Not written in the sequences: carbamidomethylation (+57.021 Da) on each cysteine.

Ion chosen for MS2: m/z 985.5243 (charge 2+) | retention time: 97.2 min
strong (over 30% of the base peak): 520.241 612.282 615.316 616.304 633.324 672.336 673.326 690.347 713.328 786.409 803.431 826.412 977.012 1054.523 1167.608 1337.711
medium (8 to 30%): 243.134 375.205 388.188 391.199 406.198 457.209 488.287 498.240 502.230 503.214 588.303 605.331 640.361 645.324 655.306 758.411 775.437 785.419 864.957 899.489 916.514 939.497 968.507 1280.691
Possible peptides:
1. ELYNLGIIDILTNYGMK (confidence 0.99)
Mods: none
Precursor error: +5.6 ppm
Share of listed intensity explained: 88%
Residues whose order the peaks leave open: E1-L2, Y14-K17
Assignments: [(1054.523, "y9"), (633.324, "b5"), (1167.608, "y10"), (1337.711, "y12"), (826.412, "y7"), (713.328, "y6"), (520.241, "b4"), (803.431, "b7"), (673.326, "b6-NH3"), (786.409, "b7-NH3"), (672.336, "b6-H2O"), (615.316, "b5-H2O"), (616.304, "b5-NH3"), (690.347, "b6"), (612.282, "y5"), (977.012, "prec-NH3(2+)"), (605.331, "a5"), (939.497, "y8"), (916.514, "b8"), (1280.691, "y11"), (406.198, "b3"), (498.240, "y4"), (502.230, "b4-H2O"), (899.489, "b8-NH3"), (775.437, "a7"), (503.214, "b4-NH3"), (785.419, "b7-H2O"), (243.134, "b2"), (391.199, "internal-LYN"), (388.188, "b3-H2O")]

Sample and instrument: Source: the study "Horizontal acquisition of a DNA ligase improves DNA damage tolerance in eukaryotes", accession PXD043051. The sample derives from Adineta vaga. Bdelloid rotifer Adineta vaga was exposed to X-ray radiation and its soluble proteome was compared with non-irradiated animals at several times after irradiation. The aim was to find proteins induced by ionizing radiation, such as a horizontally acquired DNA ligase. Recorded for this sample: material: whole animal soluble protein extract. Enzymatic digestion was performed using trypsin. What were the spectra measured on? timsTOF Pro.